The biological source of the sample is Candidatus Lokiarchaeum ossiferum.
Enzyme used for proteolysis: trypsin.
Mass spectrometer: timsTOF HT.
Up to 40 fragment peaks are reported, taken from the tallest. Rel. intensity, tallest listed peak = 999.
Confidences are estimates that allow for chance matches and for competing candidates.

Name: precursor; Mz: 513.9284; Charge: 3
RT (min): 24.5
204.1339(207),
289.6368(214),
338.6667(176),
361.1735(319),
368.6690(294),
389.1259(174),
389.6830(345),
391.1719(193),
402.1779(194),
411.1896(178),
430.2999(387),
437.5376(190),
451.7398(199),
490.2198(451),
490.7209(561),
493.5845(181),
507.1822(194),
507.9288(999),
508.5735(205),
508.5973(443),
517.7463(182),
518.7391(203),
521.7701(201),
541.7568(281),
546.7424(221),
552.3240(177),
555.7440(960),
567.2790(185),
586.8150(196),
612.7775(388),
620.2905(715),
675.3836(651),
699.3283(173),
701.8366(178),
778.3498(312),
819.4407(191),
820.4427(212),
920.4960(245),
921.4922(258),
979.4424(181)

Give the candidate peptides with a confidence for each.
HRNPDTGSGGMLLGK, confident

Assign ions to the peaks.
204.13 [y2]; 361.17 [b6^2+]; 389.68 [b7^2+]; 430.30 [y4]; 451.74 [y10-H2O^2+]; 490.22 [b10^2+]; 507.93 [precursor-H2O^3+]; 546.74 [b11-H2O^2+]; 555.74 [b11^2+]; 620.29 [b5]; 675.38 [y7]; 778.35 [b7]; 819.44 [y9]; 920.50 [y10]; 921.49 [y10 13C]; 979.44 [b10]

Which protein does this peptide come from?
L-erythro-3,5-diaminohexanoate dehydrogenase N-terminal domain-containing protein (NEF87_002591, A0ABY6HUP6), residues 80 to 94.